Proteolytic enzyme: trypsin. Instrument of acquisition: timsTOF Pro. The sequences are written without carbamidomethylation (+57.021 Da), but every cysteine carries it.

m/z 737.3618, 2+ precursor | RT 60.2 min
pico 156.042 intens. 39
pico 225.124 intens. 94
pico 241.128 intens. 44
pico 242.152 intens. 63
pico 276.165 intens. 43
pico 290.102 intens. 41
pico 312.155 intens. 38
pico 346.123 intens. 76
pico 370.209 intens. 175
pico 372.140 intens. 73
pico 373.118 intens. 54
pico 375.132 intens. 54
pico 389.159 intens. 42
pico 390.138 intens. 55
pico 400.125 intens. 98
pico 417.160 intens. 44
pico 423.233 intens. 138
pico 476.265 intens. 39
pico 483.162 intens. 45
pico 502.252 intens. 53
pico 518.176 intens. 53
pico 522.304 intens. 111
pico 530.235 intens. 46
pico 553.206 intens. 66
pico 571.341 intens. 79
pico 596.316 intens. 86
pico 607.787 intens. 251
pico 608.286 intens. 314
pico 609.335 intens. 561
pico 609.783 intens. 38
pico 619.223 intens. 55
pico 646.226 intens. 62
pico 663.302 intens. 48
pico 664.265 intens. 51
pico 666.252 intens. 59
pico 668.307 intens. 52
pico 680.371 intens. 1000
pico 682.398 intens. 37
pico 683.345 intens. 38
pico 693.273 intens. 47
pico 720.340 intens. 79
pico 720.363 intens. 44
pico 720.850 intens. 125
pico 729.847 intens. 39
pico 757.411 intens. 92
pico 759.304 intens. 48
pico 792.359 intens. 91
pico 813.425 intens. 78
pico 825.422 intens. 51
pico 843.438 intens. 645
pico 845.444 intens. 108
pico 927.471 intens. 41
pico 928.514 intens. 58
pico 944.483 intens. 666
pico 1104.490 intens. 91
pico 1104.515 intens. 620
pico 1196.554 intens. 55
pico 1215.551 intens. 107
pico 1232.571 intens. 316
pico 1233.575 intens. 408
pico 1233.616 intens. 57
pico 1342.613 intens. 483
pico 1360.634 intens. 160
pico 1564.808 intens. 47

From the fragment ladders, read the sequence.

Precursor m/z = 737.3618, charge = 2+, neutral mass = 1472.709 Da.

The y ions, taken from the C-terminus, build up from water plus a proton (19.018):
y2 276.165: +257.147 = a gap (could be E + K, or R + T, in either order)
y3 423.233: +147.068 = F
y4 522.304: +99.071 = V
y5 609.335: +87.031 = S
y6 680.371: +71.036 = A
y7 843.438: +163.067 = Y
y8 944.483: +101.045 = T
y9 1104.515: +160.032 = C(+57.02)
y10 1232.571: +128.056 = Q
y11 1360.634: +128.063 = Q
From the final y ion to the whole peptide (MH+): 113.08 = L/I

The b ladder begins at 1.007 (a proton) and is read from the N-terminus:
b2 242.152: +241.145 = a gap (could be L/I + Q, in either order)
b3 370.209: +128.057 = Q
b4 530.235: +160.026 = C(+57.02)

So far the sequence reads LQQCTYASVF[257.147], with masses in place of the unread parts. L stands for leucine or isoleucine, which have the same mass.

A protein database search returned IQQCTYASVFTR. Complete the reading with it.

- TR: calculated 257.149, observed 257.147
Peptide mass: 1472.708 Da (calculated).

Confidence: very high, 99%
Fragment assignments:
680.37: y6
944.48: y8
843.44: y7
1104.52: y9
609.34: y5
1342.61: y11-18
1233.58: y10 M+1
1232.57: y10
608.29: y10-18(2+) M+1
607.79: y10-18(2+)
370.21: b3
1360.63: y11
423.23: y3
522.30: y4
1215.55: y10-17
225.12: b2-17
553.21: QCTY internal
242.15: b2
825.42: y7-18
530.24: b4
276.17: y2